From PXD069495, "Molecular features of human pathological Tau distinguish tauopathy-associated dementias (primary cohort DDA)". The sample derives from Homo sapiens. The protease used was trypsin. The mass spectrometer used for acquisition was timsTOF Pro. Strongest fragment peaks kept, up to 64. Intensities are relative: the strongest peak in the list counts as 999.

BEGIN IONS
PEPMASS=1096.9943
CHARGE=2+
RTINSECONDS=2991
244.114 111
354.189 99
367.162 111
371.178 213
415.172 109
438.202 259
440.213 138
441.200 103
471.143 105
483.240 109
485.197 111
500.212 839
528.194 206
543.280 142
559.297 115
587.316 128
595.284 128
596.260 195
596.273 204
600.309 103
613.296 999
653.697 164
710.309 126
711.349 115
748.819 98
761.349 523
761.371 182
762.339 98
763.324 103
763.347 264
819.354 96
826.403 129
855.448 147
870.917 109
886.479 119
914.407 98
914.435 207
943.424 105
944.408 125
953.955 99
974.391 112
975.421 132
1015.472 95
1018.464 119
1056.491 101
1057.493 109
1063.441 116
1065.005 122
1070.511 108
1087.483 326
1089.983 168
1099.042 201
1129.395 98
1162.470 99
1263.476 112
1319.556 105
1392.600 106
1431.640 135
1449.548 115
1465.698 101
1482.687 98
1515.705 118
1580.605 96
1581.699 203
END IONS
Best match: NQQEIPSYLNDEPPEGSM(ox)K via the M+1 peak (0.50); else NQQEIPSYLN(deam)DEPPEGSM(ox)K (0.05)
Either deamidation, or the instrument picked a heavier isotope.
Assignments for the first candidate: b5 613.296, b4 500.212, y7 761.349, precursor-H2O++ 1087.483, y4 438.202, b5-NH3 596.273, b12 1431.640, b5-H2O 595.284, y14-CH4SO 1515.705, b9-NH3 13C 1057.493, b8-NH3 943.424, b9-NH3 1056.491